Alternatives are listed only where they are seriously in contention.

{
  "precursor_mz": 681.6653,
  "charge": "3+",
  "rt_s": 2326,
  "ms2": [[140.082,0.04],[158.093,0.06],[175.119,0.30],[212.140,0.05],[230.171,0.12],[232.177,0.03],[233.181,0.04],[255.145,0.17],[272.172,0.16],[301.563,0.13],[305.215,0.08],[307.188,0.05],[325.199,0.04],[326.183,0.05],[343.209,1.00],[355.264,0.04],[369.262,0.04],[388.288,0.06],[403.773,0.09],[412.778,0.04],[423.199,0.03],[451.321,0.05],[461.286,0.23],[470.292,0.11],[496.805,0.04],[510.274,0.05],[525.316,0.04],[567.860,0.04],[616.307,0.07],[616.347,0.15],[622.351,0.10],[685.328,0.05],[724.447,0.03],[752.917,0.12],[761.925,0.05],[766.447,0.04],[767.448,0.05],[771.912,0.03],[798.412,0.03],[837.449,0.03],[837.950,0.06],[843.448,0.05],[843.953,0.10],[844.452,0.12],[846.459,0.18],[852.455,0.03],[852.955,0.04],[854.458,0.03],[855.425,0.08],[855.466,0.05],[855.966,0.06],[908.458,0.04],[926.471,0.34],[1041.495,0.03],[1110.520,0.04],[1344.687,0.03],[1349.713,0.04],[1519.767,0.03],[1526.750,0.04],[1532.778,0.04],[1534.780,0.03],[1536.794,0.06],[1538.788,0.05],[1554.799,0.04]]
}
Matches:
1. [+304.2071]-K[+304.2071]S[+79.9663]DAGIS[+79.9663]SADAPR (95%)
PTMs: a TMTpro tag on the N-terminus, a TMTpro tag on K1, phosphorylation on S2 and phosphorylation on S7
Calculated mass: 2041.9732 Da
Backbone bonds with an ion: 6 of 12
Source protein: Leucine-rich repeat and immunoglobulin-like domain-containing nogo receptor-interacting protein 1 (Lingo1, Q9D1T0)
Protein's organism: Mus musculus
Measured neutral mass: 2041.974 Da
Peak labels:
158.093: y1-NH3
175.119: y1
255.145: y2-NH3
272.172: y2
305.215: cleaved tag
325.199: y3-H2O
326.183: y3-NH3
343.209: y3
369.262: b1(2+)
403.773: b2-H3PO4(2+)
461.286: b3-H3PO4(2+)
496.805: b4-H3PO4(2+)
510.274: b3(2+)
525.316: b5-H3PO4(2+)
616.307: y6
685.328: y7-H3PO4
798.412: y8-H3PO4
855.425: y9-H3PO4
926.471: y10-H3PO4
1041.495: y11-H3PO4

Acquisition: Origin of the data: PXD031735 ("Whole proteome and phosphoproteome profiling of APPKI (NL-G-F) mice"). The sample was prepared from Mus musculus. Sample conditions: material: brain. Proteolysis was carried out with trypsin. Recorded with HCD fragmentation (instrument: Q Exactive HF).